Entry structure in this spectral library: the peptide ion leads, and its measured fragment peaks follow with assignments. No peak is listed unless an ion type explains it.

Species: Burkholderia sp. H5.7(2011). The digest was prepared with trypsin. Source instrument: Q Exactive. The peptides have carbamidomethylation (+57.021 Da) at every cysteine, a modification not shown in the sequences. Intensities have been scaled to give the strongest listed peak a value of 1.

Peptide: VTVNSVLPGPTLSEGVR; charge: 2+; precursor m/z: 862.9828
1012.545/1.000 y10
1125.629/0.318 y11
286.140/0.167 int(EGV)
483.256/0.090 b5-H2O
201.124/0.077 b2
582.331/0.068 b6-H2O
183.113/0.061 b2-H2O
301.152/0.059 int(VNS)
1224.704/0.054 y12
915.491/0.052 y9
1311.743/0.051 y13
853.974/0.050 parent-H2O++
414.236/0.049 b4
282.182/0.048 b3-H2O
283.141/0.045 int(VNS-H2O)
501.268/0.044 b5
858.473/0.032 y8
315.166/0.031 int(TVN)
369.217/0.031 int(GPTL)
995.520/0.030 y10-NH3
175.120/0.030 y1
331.211/0.030 y3
547.287/0.029 y5
563.323/0.029 y11++
Confidence: 0.99

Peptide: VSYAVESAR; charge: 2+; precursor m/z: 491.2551
72.082/1.000 Imm-V
136.076/0.750 Imm-Y
159.113/0.258 a2
632.337/0.256 y6
561.299/0.254 y5
462.230/0.201 y4
187.108/0.181 b2
175.119/0.172 y1
207.113/0.141 int(YA-CO)
235.108/0.117 int(YA)
223.108/0.101 y4-NH3++
143.118/0.092 int(AV-CO)
332.161/0.089 b3-H2O
795.400/0.088 y7
158.092/0.059 y1-NH3
322.140/0.058 int(SYA)
251.103/0.057 int(SY)
246.156/0.052 y2
171.113/0.051 int(AV)
84.045/0.049 Imm-E-H2O
159.078/0.037 int(SA)
882.439/0.037 y8
169.098/0.035 b2-H2O
131.082/0.030 int(SA-CO)
Confidence: 0.99

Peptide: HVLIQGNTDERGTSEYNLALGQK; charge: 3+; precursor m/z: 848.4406
1154.093/1.000 y21++
209.140/0.910 a2
237.135/0.863 b2
1097.543/0.276 y20++
1041.003/0.273 y19++
783.401/0.257 y14++
350.219/0.231 b3
976.972/0.184 y18++
1203.628/0.170 y22++
445.278/0.162 y4
1032.491/0.149 y19-NH3++
957.957/0.138 b17++
1145.578/0.137 y21-NH3++
463.306/0.122 b4
516.315/0.113 y5
978.506/0.091 b9
1050.011/0.087 b19++
819.397/0.067 b15++
842.763/0.066 parent-NH3+++
1014.494/0.063 b18++
258.146/0.061 y2-NH3
591.364/0.058 b5
1032.000/0.054 y19-H2O++
435.311/0.053 a4
629.396/0.051 y6
906.508/0.050 y8
275.173/0.048 y2
743.450/0.043 y7
1280.659/0.041 y12
1565.777/0.040 y14
842.443/0.039 parent-H2O+++
900.941/0.037 b16++
1089.540/0.037 b10-H2O
1195.109/0.022 y22-NH3++
1089.031/0.020 y20-NH3++
Confidence: 0.99